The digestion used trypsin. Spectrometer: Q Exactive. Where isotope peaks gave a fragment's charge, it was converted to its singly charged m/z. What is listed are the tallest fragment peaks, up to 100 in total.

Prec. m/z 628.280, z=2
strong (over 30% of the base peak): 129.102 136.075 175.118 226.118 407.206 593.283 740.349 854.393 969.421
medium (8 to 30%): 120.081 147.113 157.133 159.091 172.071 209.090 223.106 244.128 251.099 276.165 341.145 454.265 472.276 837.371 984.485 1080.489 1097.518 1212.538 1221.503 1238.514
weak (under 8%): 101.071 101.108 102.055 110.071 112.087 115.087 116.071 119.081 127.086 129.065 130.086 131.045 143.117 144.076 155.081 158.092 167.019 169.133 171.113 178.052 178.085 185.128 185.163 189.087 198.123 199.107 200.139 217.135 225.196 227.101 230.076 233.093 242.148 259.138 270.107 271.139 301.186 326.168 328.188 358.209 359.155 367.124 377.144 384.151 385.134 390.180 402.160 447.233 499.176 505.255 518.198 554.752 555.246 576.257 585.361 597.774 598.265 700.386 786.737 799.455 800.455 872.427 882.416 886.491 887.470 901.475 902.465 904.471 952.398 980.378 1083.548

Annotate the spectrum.
y1 = 175.118 | y2 = 276.165 | y3 = 407.206 | y4 = 593.283 | y5 = 740.349 | y6 = 854.393 | y7 = 969.421 | y8 = 1097.518 | b3 = 402.160 | b7 = 980.378 | y1-NH3 = 158.092 | y3-NH3 = 390.180 | y4-NH3 = 576.257 | y6-NH3 = 837.371 | y7-NH3 = 952.398 | y8-NH3 = 1080.489 | b2-NH3 = 270.107 | b3-H2O = 384.151 | b3-NH3 = 385.134 | b4-NH3 = 499.176 | a1 = 131.045 | a2 = 259.138 | internal-DN = 230.076 | internal-MT = 233.093 | internal-KD = 244.128 | internal-DNF = 377.144 | imm. K = 101.108 | imm. R-NH3 = 112.087 | imm. F = 120.081 | imm. W = 159.091

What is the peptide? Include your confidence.
(carb)-DKDNFWMTR - 0.90

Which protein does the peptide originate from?
Actin-related protein 2 (ACTR2, P61160), residues 367 to 375.